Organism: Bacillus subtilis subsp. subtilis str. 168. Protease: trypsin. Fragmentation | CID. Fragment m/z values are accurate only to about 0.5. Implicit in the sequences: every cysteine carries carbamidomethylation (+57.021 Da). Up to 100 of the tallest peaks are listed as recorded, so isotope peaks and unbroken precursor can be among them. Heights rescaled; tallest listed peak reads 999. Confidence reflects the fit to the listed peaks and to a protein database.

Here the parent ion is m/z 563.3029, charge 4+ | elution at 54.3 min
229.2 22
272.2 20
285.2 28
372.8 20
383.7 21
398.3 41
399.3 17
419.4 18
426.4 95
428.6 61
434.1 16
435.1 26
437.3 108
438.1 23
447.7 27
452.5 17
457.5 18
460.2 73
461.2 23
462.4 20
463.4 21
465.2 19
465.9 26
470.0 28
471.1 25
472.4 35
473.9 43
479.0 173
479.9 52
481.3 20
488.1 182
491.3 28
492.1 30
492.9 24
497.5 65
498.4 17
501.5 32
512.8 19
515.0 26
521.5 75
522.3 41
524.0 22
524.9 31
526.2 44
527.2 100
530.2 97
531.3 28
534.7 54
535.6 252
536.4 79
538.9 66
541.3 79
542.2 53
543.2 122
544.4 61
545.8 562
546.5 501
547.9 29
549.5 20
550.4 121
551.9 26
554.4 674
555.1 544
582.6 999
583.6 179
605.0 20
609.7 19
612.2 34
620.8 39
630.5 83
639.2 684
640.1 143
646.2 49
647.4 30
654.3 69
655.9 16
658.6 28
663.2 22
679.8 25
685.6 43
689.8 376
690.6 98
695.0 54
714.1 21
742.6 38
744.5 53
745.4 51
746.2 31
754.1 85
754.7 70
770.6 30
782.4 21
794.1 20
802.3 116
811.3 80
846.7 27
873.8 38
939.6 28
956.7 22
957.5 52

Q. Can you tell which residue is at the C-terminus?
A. K (lysine).

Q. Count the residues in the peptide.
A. Length: 20 residues.

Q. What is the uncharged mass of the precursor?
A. By the relation M = (m/z − 1.00728) × 4, M is 2249.182 Da.

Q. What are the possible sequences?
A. DRAEASNETIGLFGLLRM(ox)LK
Estimated probability: 0.99

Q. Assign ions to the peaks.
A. 426.4 -> y11³⁺, 437.3 -> b8²⁺, 488.1 -> b9²⁺, 543.2 -> b5, 582.6 -> y10²⁺, 630.5 -> b6 or y11-NH3²⁺, 639.2 -> y11²⁺, 689.8 -> y12²⁺, 754.1 -> y13²⁺, 811.3 -> y14²⁺

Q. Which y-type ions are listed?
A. y10, y11, y12, y13 and y14.

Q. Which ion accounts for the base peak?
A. m/z 582.6 is labelled y10²⁺, which refers to the last 10 residues (GLFGLLRMLK), charge 2+.

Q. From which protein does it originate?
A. Uncharacterized protein YjlC (yjlC, O34633), residues 96 to 115.

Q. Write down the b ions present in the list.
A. b5, b8 and b9.